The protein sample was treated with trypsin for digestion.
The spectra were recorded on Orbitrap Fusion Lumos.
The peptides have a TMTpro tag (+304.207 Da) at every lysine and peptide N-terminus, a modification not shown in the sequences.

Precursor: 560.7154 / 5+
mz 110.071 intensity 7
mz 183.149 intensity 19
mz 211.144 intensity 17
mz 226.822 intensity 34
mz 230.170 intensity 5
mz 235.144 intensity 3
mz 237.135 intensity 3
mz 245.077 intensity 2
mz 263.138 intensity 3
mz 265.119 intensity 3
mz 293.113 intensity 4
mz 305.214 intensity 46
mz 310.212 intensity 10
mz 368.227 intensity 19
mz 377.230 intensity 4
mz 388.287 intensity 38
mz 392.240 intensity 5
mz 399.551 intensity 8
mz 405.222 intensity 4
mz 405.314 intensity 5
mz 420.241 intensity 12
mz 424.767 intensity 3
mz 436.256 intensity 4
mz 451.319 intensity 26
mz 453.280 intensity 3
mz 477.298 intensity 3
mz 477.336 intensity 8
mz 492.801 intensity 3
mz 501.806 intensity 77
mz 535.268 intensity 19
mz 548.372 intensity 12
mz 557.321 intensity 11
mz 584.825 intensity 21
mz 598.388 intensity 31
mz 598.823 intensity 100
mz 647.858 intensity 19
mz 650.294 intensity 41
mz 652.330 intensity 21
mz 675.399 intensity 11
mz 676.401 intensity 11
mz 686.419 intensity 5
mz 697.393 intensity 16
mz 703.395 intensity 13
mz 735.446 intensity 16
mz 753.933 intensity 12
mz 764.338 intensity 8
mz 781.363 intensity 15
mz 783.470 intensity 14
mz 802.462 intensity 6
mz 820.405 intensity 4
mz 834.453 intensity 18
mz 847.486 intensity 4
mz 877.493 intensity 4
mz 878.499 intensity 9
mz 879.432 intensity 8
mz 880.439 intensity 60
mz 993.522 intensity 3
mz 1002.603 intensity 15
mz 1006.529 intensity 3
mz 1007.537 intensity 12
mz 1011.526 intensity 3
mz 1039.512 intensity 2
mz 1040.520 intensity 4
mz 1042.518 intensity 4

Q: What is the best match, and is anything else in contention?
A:
1. DDDNKPLVYEPGLHFK, 99%

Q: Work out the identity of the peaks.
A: 110.07 imm(H), 183.15 internal PL-28, 211.14 internal PL, 235.14 internal VY-28, 263.14 internal VY, 265.12 internal YE-28, 293.11 internal YE, 305.21 cleaved tag, 310.21 internal PLV, 368.23 y3^2+, 405.22 internal PGLH, 420.24 b1, 424.77 y4^2+, 451.32 y1, 453.28 y5^2+, 501.81 y6^2+, 535.27 b2, 598.39 y2, 598.82 b5^2+, 647.86 y8^2+, 650.29 b3, 697.39 y9^2+, 735.45 y3, 753.93 y10^2+, 764.34 b4, 802.46 y11^2+, 1002.60 y6

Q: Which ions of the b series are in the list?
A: b1, b2, b3, b4 and b5.

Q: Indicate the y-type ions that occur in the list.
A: y1, y2, y3, y4, y5, y6, y8, y9, y10 and y11.

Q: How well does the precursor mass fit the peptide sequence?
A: By calculation the m/z is 560.7158, which means an error of -0.7 ppm.